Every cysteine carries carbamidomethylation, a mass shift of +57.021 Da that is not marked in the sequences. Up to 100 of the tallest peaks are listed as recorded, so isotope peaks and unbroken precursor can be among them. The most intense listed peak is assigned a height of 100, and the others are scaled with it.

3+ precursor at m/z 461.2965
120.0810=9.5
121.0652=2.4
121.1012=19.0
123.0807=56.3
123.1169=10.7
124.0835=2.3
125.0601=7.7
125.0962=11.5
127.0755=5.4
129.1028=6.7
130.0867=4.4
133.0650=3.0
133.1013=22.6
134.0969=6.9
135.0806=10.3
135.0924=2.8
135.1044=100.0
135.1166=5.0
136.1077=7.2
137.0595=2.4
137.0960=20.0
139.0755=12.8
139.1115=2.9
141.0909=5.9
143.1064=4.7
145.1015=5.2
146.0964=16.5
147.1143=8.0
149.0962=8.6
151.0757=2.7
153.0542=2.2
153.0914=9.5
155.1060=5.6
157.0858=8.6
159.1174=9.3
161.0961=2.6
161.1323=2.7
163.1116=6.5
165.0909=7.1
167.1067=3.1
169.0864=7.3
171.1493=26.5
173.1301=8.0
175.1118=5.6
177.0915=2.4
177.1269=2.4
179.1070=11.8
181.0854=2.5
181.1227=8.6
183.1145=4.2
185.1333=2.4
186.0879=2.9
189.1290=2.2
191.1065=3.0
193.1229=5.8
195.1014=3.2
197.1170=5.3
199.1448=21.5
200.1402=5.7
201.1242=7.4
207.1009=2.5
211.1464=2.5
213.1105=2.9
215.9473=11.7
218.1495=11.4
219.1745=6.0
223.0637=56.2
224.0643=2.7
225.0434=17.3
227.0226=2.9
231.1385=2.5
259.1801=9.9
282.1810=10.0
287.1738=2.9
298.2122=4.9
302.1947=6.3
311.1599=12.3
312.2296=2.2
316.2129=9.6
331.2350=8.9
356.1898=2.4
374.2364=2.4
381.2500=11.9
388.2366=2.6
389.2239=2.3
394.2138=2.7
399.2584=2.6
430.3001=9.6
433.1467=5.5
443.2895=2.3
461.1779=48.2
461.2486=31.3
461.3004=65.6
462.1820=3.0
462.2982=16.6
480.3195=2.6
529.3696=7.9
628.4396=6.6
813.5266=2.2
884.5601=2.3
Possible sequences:
#1 VVVTVAGQVVVLAK [99%]
Modified residues: none
Formula: C64H116N16O17
Monoisotopic mass: 1380.8704 Da
Precursor mass error: -2.0 ppm
Share of listed intensity explained: 22%
Bond coverage: 11 of 13
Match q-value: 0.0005
From protein: Mucin-2 (Fcgbpl1, E9PVG8)
Position in protein: 2086-2099
Species: Mus musculus
Residues the ladder does not order: G7-Q8
What each peak is: 147.11 y1 +K; 218.15 y2 +A; 331.24 y3 +L; 430.30 y4 +V; 529.37 y5 +V; 628.44 y6 +V; 813.53 y8 +GQ; 884.56 y9 +A; 199.14 b2 +VV; 298.21 b3 +V; 399.26 b4 +T; 129.10 y1-H2O; 130.09 y1-NH3; 200.14 y2-H2O; 201.12 y2-NH3; 381.25 b4-H2O; 480.32 b5-H2O; 171.15 a2; 461.30 p 3+

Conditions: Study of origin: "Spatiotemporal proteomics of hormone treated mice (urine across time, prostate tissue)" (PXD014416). Material from Mus musculus was analysed. The sample: material: prostate; treatment: untreated; time: 8 weeks. Protein cleavage by trypsin. Mass spectrometer: Q Exactive. Fragmentation method: HCD.